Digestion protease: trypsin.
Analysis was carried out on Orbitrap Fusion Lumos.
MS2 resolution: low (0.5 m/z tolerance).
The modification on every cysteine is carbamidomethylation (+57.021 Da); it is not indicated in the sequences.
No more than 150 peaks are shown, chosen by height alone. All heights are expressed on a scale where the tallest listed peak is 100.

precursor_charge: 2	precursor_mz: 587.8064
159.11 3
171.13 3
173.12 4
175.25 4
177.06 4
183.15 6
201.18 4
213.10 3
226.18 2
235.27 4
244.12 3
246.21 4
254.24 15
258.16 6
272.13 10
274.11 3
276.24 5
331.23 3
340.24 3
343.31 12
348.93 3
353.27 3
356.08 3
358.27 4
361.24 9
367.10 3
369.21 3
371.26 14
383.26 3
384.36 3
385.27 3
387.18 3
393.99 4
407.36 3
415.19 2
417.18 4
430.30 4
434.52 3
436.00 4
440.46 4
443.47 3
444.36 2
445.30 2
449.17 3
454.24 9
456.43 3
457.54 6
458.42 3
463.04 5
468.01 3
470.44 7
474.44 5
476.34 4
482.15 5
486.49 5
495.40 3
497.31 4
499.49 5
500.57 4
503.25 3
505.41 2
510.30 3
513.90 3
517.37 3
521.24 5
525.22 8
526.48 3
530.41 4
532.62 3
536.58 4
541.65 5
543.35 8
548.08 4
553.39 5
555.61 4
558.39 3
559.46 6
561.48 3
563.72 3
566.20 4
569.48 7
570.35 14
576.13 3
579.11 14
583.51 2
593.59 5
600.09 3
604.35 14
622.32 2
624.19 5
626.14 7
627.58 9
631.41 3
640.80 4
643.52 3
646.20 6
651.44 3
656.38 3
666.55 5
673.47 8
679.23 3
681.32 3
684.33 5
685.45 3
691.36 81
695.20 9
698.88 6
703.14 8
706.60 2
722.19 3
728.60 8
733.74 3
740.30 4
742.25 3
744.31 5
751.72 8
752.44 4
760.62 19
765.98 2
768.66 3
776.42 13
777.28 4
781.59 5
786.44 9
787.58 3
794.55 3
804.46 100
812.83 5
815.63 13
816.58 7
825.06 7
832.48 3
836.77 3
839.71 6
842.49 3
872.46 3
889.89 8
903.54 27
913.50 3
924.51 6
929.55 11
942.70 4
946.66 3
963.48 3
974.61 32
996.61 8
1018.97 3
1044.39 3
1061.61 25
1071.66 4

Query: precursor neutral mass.
Evaluating 2 × (m/z − 1.00728) gives 1173.598 Da.

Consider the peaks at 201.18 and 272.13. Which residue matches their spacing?
The distance between the peaks is 70.95, which fits the residue mass of alanine (A), 71.04.

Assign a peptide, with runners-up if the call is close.
LSAVLSQDGER (firm, 99%)

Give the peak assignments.
y1 (175.25), b2-H2O (183.15), b2 (201.18), b3-H2O (254.24), b3 (272.13), a4 (343.31), b4-H2O (353.27), y3 (361.24), b4 (371.26), y4 (476.34), b6-H2O (553.39), precursor-H2O(2+) (579.11), y5 (604.35), y6 (691.36), y7-H2O (786.44), y7-H2O M+1 (787.58), y7 (804.46), y8 (903.54), y9 (974.61), y10 (1061.61)

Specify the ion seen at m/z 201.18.
The ion b2 gives the peak at m/z 201.18; it corresponds to the first 2 residues (LS), charge 1+.